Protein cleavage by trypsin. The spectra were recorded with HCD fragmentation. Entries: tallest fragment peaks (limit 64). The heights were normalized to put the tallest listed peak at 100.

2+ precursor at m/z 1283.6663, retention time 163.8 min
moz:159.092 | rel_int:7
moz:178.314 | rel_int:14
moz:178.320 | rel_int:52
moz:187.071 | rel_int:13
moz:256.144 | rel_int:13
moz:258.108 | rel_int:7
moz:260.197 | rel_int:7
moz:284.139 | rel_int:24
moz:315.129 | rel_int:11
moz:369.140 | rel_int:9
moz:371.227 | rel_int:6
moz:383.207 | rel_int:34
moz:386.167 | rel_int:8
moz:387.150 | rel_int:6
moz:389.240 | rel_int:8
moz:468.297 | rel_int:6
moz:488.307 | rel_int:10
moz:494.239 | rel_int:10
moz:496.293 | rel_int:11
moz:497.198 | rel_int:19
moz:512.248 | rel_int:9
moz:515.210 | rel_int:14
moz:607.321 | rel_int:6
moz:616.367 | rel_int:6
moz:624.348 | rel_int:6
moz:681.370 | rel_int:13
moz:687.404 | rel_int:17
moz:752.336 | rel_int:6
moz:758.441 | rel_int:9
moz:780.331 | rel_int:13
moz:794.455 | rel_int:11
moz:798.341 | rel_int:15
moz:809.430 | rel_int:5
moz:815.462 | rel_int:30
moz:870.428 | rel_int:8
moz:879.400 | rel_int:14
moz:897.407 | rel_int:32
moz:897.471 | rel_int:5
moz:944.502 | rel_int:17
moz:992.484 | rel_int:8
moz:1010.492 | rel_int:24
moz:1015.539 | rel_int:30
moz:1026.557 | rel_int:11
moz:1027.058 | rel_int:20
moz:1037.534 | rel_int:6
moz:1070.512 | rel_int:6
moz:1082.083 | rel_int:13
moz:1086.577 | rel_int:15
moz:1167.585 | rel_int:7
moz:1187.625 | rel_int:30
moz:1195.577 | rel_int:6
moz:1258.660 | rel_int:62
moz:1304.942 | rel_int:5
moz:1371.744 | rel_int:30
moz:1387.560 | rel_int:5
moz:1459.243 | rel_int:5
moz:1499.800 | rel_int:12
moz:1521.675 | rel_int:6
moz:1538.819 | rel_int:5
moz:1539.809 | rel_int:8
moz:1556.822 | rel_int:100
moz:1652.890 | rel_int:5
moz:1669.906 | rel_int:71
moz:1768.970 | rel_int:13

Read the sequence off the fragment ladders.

Precursor neutral mass is 2565.318 Da (m/z 1283.6663, charge state 2+).

Beginning at water plus a proton (19.018), read the y ions from the C-terminus:
y2 260.197: +241.179 = maybe K + L/I; order not shown
y3 389.240: +129.043 = E
y4 488.307: +99.067 = V
y5 616.367: +128.060 = Q
y6 687.404: +71.037 = A
y7 758.441: +71.037 = A
y8 815.462: +57.021 = G
y9 944.502: +129.040 = E
y10 1015.539: +71.037 = A
y11 1086.577: +71.038 = A
y12 1187.625: +101.048 = T
y13 1258.660: +71.035 = A
y14 1371.744: +113.084 = L/I
y15 1499.800: +128.056 = Q
y16 1556.822: +57.022 = G
y17 1669.906: +113.084 = L/I
y18 1768.970: +99.064 = V
What remains between the final y ion and the whole peptide (MH+)? 797.36 = a gap of unknown composition

The b-ion series, read from the N-terminus, with a start of 1.007 (one proton):
b ion 258.108: +257.101 = maybe A + W, or C(+57.02) + P, or E + Q; order not shown
b ion 387.150: +129.042 = E
b ion 515.210: +128.060 = Q
b ion 798.341: +283.131 = maybe P + W; order not shown
b ion 897.407: +99.066 = V
b ion 1010.492: +113.085 = L/I
b ion 1195.577: +185.085 = maybe A + N, or G + Q; order not shown

Reading, N- to C-terminus: [257.101 Da]EQ[283.131 Da]VLGQLATAAEGAAQVE[241.179 Da] (unresolved stretches are given as masses). Leu and Ile weigh the same, so both are written L.

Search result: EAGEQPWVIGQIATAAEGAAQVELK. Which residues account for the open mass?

- EAG: calculated 257.101, observed 257.101
- PW: calculated 283.132, observed 283.131
- LK: calculated 241.179, observed 241.179
Total: 2565.307 Da calculated, 2565.318 Da from the precursor.

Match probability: 99%
Peak annotations: 1556.822 = y16+ | 1669.906 = y17+ | 1258.660 = y13+ | 383.207 = internal PWV | 897.407 = b8+ | 815.462 = y8+ | 1015.539 = y10+ | 1371.744 = y14+ | 1187.625 = y12+ | 1010.492 = b9+ | 284.139 = internal PW | 1027.058 = y20++ isotope | 497.198 = b5-H2O+ | 687.404 = y6+ | 944.502 = y9+ | 1086.577 = y11+ | 798.341 = b7+ | 879.400 = b8-H2O+ | 515.210 = b5+ | 1082.083 = y21-NH3++ | 256.144 = internal PW-CO | 187.071 = internal GE | 780.331 = b7-H2O+ | 1768.970 = y18+ | 681.370 = internal PWVIGQ | 1499.800 = y15+ | 496.293 = internal PWVI | 1026.557 = y20++ | 315.129 = internal GEQ | 488.307 = y4+ | 369.140 = b4-H2O+ | 758.441 = y7+ | 389.240 = y3+ | 1539.809 = y16-NH3+ | 386.167 = internal AGEQ | 992.484 = b9-H2O+ | 260.197 = y2+ | 258.108 = b3+ | 159.092 = imm. W | 387.150 = b4+ | 616.367 = y5+ | 1195.577 = b11+ | 371.227 = y3-H2O+ | 1538.819 = y16-H2O+ | 1652.890 = y17-NH3+